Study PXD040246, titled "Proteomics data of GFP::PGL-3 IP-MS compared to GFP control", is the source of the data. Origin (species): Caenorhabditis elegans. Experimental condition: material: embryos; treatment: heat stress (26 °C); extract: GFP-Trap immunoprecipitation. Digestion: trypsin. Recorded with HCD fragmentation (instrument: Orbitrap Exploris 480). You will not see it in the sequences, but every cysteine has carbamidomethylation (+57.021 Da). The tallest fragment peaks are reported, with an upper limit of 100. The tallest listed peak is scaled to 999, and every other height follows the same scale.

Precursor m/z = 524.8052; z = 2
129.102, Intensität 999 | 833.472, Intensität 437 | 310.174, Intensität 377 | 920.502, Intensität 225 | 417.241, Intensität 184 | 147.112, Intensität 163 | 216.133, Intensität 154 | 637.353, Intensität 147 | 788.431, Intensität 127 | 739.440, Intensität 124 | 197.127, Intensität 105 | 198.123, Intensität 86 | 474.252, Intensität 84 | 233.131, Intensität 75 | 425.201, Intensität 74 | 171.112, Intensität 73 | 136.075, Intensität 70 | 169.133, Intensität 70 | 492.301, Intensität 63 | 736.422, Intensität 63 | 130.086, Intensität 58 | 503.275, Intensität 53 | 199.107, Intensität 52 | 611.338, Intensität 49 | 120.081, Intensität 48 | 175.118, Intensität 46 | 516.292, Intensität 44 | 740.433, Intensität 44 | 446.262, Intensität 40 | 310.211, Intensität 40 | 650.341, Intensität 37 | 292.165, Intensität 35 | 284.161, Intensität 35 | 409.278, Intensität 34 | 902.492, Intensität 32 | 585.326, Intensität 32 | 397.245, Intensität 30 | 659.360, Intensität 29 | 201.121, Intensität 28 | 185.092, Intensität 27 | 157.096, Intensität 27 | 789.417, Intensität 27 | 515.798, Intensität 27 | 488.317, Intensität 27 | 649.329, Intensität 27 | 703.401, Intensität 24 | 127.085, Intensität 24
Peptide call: KSPVIVDYK (near certain)
Mods: none
Intensity explained: 77%
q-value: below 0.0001
Residues the ladder does not order: I5-V6
Explained peaks:
m/z 129.102: y(1)-H2O
m/z 130.086: y(1)-NH3
m/z 136.075: imm Y
m/z 147.112: y(1)
m/z 157.096: internal-SP-CO
m/z 169.133: internal-PV-CO
m/z 185.092: internal-SP
m/z 197.127: internal-PV
m/z 198.123: b(2)-H2O
m/z 199.107: b(2)-NH3
m/z 216.133: b(2)
m/z 284.161: internal-SPV
m/z 292.165: y(2)-H2O
m/z 310.174: y(2)
m/z 310.211: internal-PVI
m/z 397.245: internal-SPVI
m/z 409.278: internal-PVIV
m/z 417.241: y(7)^2
m/z 425.201: y(3)
m/z 515.798: precursor-H2O^2
m/z 516.292: precursor-NH3^2
m/z 637.353: y(5)
m/z 736.422: y(6)
m/z 833.472: y(7)
m/z 902.492: b(8)
m/z 920.502: y(8)